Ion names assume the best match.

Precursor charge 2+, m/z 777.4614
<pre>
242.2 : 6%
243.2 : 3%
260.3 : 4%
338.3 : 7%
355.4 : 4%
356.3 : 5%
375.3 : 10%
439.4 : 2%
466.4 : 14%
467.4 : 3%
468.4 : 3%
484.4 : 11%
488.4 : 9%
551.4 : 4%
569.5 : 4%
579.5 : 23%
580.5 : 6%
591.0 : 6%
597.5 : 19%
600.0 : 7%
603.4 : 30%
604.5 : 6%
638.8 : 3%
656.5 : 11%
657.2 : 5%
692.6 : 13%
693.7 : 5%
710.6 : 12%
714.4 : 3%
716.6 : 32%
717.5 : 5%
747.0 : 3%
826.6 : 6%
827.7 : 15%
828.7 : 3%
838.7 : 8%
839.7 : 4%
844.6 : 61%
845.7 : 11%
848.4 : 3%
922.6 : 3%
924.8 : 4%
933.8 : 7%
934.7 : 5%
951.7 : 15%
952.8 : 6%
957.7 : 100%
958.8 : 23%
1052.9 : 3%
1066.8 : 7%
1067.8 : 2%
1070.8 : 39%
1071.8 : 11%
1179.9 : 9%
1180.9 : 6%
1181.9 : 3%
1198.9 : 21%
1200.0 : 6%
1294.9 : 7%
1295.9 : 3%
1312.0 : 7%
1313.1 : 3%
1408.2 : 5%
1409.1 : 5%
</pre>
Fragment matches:
  957.7 y8
  844.6 y7
  1070.8 y9
  716.6 y6
  603.4 y5
  579.5 b5-H2O
  958.8 y8 iso1
  1198.9 y10
  597.5 b5
  951.7 b8
  827.7 y7-NH3
  466.4 b4-H2O
  692.6 b6-H2O
  710.6 b6
  656.5 y11++
  845.7 y7 iso1
  484.4 b4
  1071.8 y9 iso1
  375.3 y3
  1179.9 b10
  488.4 y4
  838.7 b7
  1312.0 y11
  933.8 b8-H2O
  600.0 y10++
  1066.8 b9
  338.3 b3-H2O
  826.6 y7-H2O
  604.5 y5 iso1
  1200.0 y10 iso1
  952.8 b8 iso1
  356.3 b3
  693.7 b6-H2O iso1
  717.5 y6 iso1
  569.5 a5
  839.7 b7 iso1
  260.3 y2
  1052.9 y9-H2O
  828.7 y7-NH3 iso1
  1313.1 y11 iso1
  1067.8 b9 iso1
Possible peptides:
1) EILQIIQLDLDLK (prob. 0.99)
Mods: none | Formula: C71H124N16O22 | Share of listed intensity explained: 86% | Bonds covered: 10 of 12 | Protein's organism: Homo sapiens | Order not shown by the fragments: E1-I2, L12-K13

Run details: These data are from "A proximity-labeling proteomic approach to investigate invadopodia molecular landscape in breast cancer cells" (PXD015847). Material from Homo sapiens was analysed. Recorded for this sample: strain: MDA-MB-231; material: cells; extract: avidin pulldown of biotinylated proteins. Enzymatic digestion was performed using trypsin. Acquisition instrument: LTQ Orbitrap Velos. Low-resolution MS/MS; allow 0.5 m/z on fragment masses.